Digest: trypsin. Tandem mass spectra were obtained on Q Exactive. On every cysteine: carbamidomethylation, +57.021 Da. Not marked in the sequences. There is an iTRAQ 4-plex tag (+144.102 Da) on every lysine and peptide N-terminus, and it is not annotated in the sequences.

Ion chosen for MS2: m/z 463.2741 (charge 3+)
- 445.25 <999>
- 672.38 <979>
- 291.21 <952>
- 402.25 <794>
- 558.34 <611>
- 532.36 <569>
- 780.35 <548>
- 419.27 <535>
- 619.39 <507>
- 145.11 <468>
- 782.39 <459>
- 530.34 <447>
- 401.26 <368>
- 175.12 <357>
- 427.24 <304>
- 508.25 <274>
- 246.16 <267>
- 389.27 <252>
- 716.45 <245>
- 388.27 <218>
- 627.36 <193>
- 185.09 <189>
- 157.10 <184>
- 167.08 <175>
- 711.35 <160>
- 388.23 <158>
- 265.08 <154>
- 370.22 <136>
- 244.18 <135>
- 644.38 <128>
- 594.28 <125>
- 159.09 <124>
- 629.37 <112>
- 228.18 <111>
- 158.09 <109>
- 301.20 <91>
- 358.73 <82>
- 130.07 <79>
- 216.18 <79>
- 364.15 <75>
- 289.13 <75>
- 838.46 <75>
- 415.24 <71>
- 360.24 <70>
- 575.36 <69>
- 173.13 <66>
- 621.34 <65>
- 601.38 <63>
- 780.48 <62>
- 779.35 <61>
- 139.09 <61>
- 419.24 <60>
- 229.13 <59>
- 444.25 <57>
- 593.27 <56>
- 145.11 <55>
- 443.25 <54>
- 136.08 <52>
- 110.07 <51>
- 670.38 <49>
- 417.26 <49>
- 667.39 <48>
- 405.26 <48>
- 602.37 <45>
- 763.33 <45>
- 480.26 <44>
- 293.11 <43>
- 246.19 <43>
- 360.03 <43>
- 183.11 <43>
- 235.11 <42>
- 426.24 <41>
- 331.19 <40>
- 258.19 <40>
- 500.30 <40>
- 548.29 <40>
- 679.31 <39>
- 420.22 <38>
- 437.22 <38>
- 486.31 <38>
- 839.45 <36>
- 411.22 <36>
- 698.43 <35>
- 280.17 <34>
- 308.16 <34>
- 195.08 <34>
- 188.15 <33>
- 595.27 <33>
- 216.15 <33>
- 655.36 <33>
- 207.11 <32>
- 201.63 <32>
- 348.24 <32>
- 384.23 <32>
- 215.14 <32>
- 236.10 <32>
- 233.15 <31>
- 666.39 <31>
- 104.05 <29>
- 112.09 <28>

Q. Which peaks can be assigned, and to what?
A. 291.21 = y1 +K, 419.27 = y2 +Q, 532.36 = y3 +I, 619.39 = y4 +S, 716.45 = y5 +P, 358.73 = y5++, 244.18 = b1 +V, 301.20 = b2 +G, 388.23 = b3 +S, 445.25 = b4 +G, 558.34 = b5 +L, 672.38 = b6 +N, 401.26 = y2-H2O, 402.25 = y2-NH3, 201.63 = y2-NH3++, 601.38 = y4-H2O, 602.37 = y4-NH3, 698.43 = y5-H2O, 370.22 = b3-H2O, 427.24 = b4-H2O, 655.36 = b6-NH3, 838.46 = b8-H2O, 216.18 = a1, 360.24 = a3, 417.26 = a4, 530.34 = a5, 644.38 = a6, 157.10 = internal PS-CO, 167.08 = internal PS-H2O, 185.09 = internal PS, 426.24 = internal PSIQ, 145.11 = whole tag

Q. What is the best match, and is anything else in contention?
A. VGSGLNPSIQK
Chance of being right: 99%

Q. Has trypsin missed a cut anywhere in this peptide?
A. No site was missed.